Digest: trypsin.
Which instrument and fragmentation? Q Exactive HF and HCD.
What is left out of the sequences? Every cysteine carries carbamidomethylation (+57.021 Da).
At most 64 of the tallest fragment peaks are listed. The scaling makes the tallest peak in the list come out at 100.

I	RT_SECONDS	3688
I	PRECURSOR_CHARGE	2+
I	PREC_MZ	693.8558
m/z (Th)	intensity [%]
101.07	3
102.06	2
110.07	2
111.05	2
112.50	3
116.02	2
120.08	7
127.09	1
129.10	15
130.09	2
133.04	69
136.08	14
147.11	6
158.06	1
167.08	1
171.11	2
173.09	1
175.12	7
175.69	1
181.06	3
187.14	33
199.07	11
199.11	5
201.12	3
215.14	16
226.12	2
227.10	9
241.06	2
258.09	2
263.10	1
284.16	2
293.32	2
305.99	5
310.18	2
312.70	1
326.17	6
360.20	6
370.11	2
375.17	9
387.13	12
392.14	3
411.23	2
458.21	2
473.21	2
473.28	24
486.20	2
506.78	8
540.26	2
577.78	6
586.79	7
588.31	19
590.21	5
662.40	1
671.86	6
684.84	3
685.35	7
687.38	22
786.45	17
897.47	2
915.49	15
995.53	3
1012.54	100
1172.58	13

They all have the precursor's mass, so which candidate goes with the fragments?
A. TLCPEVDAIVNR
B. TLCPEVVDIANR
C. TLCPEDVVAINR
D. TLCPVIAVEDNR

Candidate B: TLCPEVVDIANR. b and y ion matches: 10 for A, 13 for B, 10 for C and 8 for D.

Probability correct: 99%
Assignments: 102.06 imm E, 133.04 imm C(cam), 175.12 y1, 187.14 a2, 199.11 internal-PE-CO, 215.14 b2, 227.10 internal-PE, 258.09 internal-CP, 326.17 internal-PEV, 360.20 y3, 375.17 b3, 387.13 internal-CPE, 473.28 y4, 486.20 internal-CPEV, 506.78 y9++, 540.26 internal-PEVVD, 577.78 y10-H2O++, 586.79 y10++, 588.31 y5, 687.38 y6, 786.45 y7, 915.49 y8, 1012.54 y9, 1172.58 y10